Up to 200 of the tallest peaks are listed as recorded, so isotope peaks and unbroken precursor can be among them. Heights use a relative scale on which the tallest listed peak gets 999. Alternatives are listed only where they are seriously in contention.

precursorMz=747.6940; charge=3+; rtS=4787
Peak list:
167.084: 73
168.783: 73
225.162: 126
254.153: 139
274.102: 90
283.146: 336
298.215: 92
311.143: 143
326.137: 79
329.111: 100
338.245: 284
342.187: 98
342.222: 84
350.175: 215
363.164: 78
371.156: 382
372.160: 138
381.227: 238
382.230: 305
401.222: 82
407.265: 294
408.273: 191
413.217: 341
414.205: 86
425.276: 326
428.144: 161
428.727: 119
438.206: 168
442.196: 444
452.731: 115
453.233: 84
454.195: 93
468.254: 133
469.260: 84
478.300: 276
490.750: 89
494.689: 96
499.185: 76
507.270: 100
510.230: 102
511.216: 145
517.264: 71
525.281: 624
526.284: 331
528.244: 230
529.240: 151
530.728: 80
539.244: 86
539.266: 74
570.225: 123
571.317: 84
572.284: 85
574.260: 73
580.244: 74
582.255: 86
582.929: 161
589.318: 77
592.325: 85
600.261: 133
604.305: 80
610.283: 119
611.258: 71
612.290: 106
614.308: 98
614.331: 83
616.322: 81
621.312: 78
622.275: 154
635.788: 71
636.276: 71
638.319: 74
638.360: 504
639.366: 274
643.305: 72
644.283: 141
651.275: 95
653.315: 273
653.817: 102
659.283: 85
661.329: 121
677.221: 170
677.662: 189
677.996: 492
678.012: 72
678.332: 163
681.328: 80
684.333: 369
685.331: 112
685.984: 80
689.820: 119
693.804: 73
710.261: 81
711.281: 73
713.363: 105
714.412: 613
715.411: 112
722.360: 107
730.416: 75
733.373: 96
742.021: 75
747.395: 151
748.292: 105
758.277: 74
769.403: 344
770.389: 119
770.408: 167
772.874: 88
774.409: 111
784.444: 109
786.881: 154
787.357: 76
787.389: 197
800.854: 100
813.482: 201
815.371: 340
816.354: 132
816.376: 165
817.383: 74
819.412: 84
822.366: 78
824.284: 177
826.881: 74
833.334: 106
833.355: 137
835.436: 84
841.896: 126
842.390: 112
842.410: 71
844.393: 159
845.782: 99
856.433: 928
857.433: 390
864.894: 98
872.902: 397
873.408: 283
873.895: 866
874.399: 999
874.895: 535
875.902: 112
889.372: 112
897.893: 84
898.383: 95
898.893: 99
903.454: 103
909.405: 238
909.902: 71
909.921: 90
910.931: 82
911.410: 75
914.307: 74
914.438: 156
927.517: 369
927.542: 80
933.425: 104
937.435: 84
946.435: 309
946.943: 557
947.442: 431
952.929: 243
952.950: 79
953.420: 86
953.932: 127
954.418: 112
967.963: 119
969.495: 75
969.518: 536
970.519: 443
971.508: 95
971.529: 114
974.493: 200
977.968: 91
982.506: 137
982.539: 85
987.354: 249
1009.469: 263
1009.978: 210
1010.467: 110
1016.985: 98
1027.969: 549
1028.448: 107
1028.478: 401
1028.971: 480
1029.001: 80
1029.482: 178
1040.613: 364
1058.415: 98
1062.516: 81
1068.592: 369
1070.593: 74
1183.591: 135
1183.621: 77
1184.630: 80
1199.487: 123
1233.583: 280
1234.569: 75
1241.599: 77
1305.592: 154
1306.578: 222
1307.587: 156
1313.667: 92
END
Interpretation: SVYFGDSC(pam)QDVLSMLGSPHK (confidence 90%)
Modified residues: propionamide on C8
Precursor mass error: +16.0 ppm
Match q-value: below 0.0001
Measured neutral mass: 2240.060 Da
Residues the ladder does not order: S1-V2, S7-Q9, P18-K20
Fragment assignments: y3 381.227; y4 468.254; y5 525.281; y6 638.360; y7 769.403; y8 856.433; y8^2 428.727; y9 969.518; y10 1068.592; y11 1183.621; y14^2 786.881; y15^2 844.393; y16^2 872.902; y17^2 946.435; y18^2 1027.969; b3 350.175; b9 1058.415; y5-H2O 507.270; y17-H2O^2 937.435; b6-H2O 651.275; y4 isotope 469.260; y5 isotope 526.284; y6 isotope 639.366; y7 isotope 770.408; y14^2 isotope 787.389; y8 isotope 857.433; y16^2 isotope 873.408; y17^2 isotope 946.943; y17^2 2nd isotope 947.442; y9 isotope 970.519; y9 2nd isotope 971.529; y18^2 isotope 1028.478; y18^2 2nd isotope 1028.971; y11 isotope 1184.630

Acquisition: Sample: Homo sapiens. The sample: material: cerebral cortex; clinical group: chronic traumatic encephalopathy; extract: sarkosyl-insoluble fraction. The digesting enzyme was trypsin. Measurements were performed with timsTOF Pro as the instrument.